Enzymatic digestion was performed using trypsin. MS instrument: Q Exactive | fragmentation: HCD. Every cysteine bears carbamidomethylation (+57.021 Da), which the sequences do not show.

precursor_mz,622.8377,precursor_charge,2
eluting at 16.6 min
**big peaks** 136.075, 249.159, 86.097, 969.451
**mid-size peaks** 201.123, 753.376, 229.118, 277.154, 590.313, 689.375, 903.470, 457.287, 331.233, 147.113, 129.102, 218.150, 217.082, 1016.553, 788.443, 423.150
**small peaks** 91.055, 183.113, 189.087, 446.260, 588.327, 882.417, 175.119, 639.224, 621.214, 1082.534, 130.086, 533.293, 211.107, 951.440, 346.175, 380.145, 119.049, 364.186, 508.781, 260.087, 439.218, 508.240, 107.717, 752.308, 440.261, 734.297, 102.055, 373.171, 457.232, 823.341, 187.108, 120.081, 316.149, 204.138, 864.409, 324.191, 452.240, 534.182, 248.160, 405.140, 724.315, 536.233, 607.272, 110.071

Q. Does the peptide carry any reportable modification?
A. No.

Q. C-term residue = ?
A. Arginine (R).

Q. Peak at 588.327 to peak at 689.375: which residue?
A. The spacing of 101.048 matches threonine (T), whose residue mass is 101.048.

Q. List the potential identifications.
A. EVIDVTMPGKR
Estimated confidence: firm

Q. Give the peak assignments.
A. 86.097: imm(L/I); 102.055: a1; 175.119: y1; 201.123: a2; 211.107: b2-H2O; 229.118: b2; 316.149: int. DVT; 324.191: b3-H2O; 439.218: b4-H2O; 440.261: y4-NH3; 452.240: y8²⁺; 457.232: b4; 457.287: y4; 508.781: y9²⁺; 588.327: y5; 689.375: y6; 788.443: y7; 903.470: y8; 1016.553: y9
Probable co-eluting peptide: YISEYGSDLAK [z=2] - 147.113: y1; 218.150: y2; 277.154: b2; 331.233: y3; 364.186: b3; 446.260: y4; 533.293: y5; 590.313: y6; 753.376: y7; 882.417: y8; 969.451: y9; 1082.534: y10